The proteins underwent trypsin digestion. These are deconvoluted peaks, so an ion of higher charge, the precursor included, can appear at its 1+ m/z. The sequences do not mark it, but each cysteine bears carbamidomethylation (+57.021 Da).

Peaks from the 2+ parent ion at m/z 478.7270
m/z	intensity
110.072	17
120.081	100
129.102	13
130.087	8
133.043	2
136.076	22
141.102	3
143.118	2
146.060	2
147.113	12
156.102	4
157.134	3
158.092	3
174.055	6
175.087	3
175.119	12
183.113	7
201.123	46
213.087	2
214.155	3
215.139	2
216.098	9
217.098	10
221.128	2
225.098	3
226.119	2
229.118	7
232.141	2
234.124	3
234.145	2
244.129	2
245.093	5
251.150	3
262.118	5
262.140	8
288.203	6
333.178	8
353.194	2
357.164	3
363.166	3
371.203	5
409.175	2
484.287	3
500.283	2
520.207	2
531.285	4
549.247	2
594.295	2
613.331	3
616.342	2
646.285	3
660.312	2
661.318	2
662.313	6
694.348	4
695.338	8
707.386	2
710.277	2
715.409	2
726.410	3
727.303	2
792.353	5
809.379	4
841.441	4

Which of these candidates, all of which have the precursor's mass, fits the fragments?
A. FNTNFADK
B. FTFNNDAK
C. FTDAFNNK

A, i.e. FNTNFADK. Count of matched b and y ions: 8 for A, 3 for B and 2 for C.

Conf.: 99%
Fragment ions:
120.081	imm. F
129.102	y1-18
130.087	y1-17
147.113	y1
216.098	int(NT)
234.124	a2
244.129	y2-18
245.093	b2-17
262.118	b2
262.140	y2
333.178	y3
363.166	b3
594.295	y5
695.338	y6
792.353	y7-17
809.379	y7